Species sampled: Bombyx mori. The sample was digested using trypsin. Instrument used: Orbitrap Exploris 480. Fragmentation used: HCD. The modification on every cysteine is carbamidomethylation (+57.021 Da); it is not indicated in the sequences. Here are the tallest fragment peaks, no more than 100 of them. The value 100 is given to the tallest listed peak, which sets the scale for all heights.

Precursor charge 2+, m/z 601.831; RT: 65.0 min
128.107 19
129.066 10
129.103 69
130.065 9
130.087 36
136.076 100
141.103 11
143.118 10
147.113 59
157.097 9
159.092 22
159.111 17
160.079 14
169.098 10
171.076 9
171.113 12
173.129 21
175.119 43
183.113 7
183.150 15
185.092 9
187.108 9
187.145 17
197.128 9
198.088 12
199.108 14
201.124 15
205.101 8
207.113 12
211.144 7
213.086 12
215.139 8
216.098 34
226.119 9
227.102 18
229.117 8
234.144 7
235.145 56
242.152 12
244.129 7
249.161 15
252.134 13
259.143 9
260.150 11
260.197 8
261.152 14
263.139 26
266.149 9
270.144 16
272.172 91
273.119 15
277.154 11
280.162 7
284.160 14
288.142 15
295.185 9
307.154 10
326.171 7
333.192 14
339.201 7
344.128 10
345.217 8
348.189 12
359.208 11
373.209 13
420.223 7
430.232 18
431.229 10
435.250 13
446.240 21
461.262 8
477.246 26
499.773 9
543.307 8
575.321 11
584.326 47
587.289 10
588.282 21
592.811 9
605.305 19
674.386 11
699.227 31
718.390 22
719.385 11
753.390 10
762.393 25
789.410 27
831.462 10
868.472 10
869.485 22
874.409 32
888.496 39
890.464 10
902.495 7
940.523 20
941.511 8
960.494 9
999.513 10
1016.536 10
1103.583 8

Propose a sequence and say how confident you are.
  VSQGLIQGSWK: 99%

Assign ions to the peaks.
y1-H2O = 129.103; y1-NH3 = 130.087; y1 = 147.113; imm. W = 159.092; a2 = 159.111; b2-H2O = 169.098; b2 = 187.108; int(SQG) = 273.119; y2 = 333.192; y3 = 420.223; y4 = 477.246; y9-H2O^2 = 499.773; y5-H2O = 587.289; y5-NH3 = 588.282; y5 = 605.305; y6 = 718.390; y8 = 888.496; y10 = 1103.583

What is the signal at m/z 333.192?
The peak at m/z 333.192 belongs to y2, i.e. the last 2 residues (WK), charge 1+.